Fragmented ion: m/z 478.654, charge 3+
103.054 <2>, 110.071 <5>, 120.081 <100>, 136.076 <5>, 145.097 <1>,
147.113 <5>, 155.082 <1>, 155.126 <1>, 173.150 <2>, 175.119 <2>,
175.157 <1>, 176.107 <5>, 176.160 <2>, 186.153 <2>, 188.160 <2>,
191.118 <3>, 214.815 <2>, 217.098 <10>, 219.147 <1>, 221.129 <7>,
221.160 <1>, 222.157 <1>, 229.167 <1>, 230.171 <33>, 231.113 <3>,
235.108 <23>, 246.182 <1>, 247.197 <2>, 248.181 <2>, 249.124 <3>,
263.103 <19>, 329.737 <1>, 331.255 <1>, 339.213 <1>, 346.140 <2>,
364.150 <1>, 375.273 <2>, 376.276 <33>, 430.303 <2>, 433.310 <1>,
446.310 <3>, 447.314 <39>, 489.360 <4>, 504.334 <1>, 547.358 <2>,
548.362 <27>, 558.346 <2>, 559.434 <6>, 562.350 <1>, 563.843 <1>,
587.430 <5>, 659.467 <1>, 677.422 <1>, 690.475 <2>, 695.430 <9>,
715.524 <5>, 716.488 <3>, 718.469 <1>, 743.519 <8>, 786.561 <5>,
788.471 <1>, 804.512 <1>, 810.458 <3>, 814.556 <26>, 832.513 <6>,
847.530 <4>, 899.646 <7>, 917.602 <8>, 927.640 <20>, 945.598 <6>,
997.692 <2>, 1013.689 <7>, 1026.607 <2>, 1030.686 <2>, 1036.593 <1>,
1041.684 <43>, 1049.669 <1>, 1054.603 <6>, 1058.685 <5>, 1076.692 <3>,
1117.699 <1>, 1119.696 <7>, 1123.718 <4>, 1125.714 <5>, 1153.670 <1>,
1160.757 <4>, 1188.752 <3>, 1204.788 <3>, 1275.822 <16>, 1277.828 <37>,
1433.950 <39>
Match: [+229.1629]-K[+229.1629]MGGLLK[+229.1629]
Confidence: 90%
Molecular formula: C57[13C]12H123N12[15N]3O14S
Matched intensity: 23%
Backbone bonds with an ion: 6 of 6
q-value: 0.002
Source protein: NADH-ubiquinone oxidoreductase chain 5 (MT-ND5, P03915)
Protein positions: 358-364
Measured neutral mass: 1432.940 Da
Order taken from the database: none
Fragment annotation: {"y1": 376.28, "y2": 489.36, "y4": 659.47, "y5": 716.49, "y6": 847.53, "b1": 587.43, "b2": 718.47, "b4": 832.51, "b5": 945.60, "b6": 1058.69, "a1": 559.43, "a2": 690.48, "a5": 917.60, "a6": 1030.69, "parent": 1433.95, "whole tag": 230.17}

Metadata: Sample source (organism): Homo sapiens. The sample: strain: iPSC line with NKX2-1 GFP and SFTPC tdTomato reporters; material: iPSC-derived alveolar epithelial type 2 cells; genotype: doxycycline-inducible KRAS G12D in AAVS1; extract: whole proteome; tmt mix: doxycycline vs vehicle. Proteins were cut into peptides with trypsin. Instrument used: Q Exactive HF-X. Multiply charged fragments may be listed at their singly charged m/z, since the data were charge-deconvoluted.